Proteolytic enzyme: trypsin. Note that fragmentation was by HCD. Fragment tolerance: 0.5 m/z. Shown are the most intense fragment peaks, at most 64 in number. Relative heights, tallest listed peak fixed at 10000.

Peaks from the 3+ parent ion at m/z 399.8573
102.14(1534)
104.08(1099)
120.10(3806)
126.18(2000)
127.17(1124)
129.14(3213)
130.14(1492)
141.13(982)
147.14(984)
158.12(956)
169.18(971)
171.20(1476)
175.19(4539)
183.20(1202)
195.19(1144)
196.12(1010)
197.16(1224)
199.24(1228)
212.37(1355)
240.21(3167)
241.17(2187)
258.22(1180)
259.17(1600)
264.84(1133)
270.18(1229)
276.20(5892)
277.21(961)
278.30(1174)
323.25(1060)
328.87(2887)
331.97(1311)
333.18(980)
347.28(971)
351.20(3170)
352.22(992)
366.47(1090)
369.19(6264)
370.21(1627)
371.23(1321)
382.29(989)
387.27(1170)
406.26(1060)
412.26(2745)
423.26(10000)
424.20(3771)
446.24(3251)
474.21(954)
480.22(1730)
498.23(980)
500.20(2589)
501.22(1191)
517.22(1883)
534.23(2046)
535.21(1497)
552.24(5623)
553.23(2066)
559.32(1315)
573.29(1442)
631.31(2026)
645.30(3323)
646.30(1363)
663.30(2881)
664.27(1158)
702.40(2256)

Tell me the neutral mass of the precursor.
The expression (m/z − 1.00728) × 3 evaluates to 1196.550 Da.

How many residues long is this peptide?
It has 9 residues.

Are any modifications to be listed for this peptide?
No, there is none to report.

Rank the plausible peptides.
EKEMQEFTR (firm)

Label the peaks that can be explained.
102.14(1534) a1
104.08(1099) immonium M
120.10(3806) immonium F
126.18(2000) unassigned
127.17(1124) unassigned
129.14(3213) unassigned
130.14(1492) unassigned
141.13(982) unassigned
147.14(984) unassigned
158.12(956) unassigned
169.18(971) unassigned
171.20(1476) unassigned
175.19(4539) y1
183.20(1202) unassigned
195.19(1144) unassigned
196.12(1010) unassigned
197.16(1224) unassigned
199.24(1228) unassigned
212.37(1355) unassigned
240.21(3167) b2-18
241.17(2187) unassigned
258.22(1180) b2 or y2-18
259.17(1600) unassigned
264.84(1133) unassigned
270.18(1229) unassigned
276.20(5892) y2
277.21(961) unassigned
278.30(1174) unassigned
323.25(1060) unassigned
328.87(2887) unassigned
331.97(1311) unassigned
333.18(980) unassigned
347.28(971) unassigned
351.20(3170) unassigned
352.22(992) unassigned
366.47(1090) unassigned
369.19(6264) b3-18
370.21(1627) b3-18 13C
371.23(1321) unassigned
382.29(989) unassigned
387.27(1170) b3
406.26(1060) y6^2 or y3-17
412.26(2745) unassigned
423.26(10000) y3
424.20(3771) y3 13C
446.24(3251) unassigned
474.21(954) unassigned
480.22(1730) unassigned
498.23(980) unassigned
500.20(2589) unassigned
501.22(1191) unassigned
517.22(1883) unassigned
534.23(2046) unassigned
535.21(1497) unassigned
552.24(5623) y4
553.23(2066) y4 13C
559.32(1315) unassigned
573.29(1442) unassigned
631.31(2026) unassigned
645.30(3323) unassigned
646.30(1363) unassigned
663.30(2881) unassigned
664.27(1158) unassigned
702.40(2256) unassigned

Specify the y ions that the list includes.
y1, y2, y3 and y4.